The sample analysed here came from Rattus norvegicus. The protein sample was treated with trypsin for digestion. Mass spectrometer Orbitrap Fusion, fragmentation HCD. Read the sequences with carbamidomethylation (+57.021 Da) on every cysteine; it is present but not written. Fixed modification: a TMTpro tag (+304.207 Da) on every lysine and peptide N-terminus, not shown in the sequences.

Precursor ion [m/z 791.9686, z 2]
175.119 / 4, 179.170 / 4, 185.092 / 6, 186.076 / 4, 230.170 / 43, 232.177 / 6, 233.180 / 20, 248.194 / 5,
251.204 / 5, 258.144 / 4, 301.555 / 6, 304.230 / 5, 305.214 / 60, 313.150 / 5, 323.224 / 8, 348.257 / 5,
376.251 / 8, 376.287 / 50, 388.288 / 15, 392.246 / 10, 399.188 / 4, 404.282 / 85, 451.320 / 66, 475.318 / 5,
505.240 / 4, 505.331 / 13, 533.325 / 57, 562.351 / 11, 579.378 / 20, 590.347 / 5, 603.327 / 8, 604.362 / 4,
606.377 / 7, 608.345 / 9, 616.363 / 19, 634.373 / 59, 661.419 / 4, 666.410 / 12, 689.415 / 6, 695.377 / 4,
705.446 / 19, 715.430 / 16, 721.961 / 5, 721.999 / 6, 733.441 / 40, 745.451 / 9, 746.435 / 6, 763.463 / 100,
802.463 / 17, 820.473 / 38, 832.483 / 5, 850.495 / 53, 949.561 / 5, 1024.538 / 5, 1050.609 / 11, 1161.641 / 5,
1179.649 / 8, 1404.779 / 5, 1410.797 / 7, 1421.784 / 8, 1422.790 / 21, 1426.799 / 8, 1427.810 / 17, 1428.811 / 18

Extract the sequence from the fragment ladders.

At charge 2+, a precursor m/z of 791.9686 gives a neutral mass of 1581.923 Da.

y ladder from the C-terminus, baseline water + proton = 19.018:
y1 451.320: +432.302 = K(+304.21)
y2 579.378: +128.058 = Q
y3 666.410: +87.032 = S
y4 763.463: +97.053 = P
y5 850.495: +87.032 = S
y6 949.561: +99.066 = V
y7 1050.609: +101.048 = T
y8 1179.649: +129.040 = E
Subtracting the last y ion from MH+: 403.28 = V with the terminal +304.21

Start at 1.007 (a proton) and follow the b series from the N-terminus:
b1 404.282: +403.275 = V with the terminal +304.21
b2 533.325: +129.043 = E
b3 634.373: +101.048 = T
b4 733.441: +99.068 = V
b5 820.473: +87.032 = S

For the matched peptide, VETVSPSQK, the calculated mass is 1581.922 Da.

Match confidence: very high, 99%
Fragment ions: 185.092 [SP internal], 305.214 [whole tag], 313.150 [PSQ internal], 376.287 [a1], 404.282 [b1], 451.320 [y1], 505.331 [a2], 533.325 [b2], 562.351 [y2-NH3], 579.378 [y2], 606.377 [a3], 616.363 [b3-H2O], 634.373 [b3], 666.410 [y3], 705.446 [a4], 715.430 [b4-H2O], 733.441 [b4], 745.451 [y4-H2O], 746.435 [y4-NH3], 763.463 [y4], 802.463 [b5-H2O], 820.473 [b5], 832.483 [y5-H2O], 850.495 [y5], 949.561 [y6], 1050.609 [y7], 1161.641 [y8-H2O], 1179.649 [y8]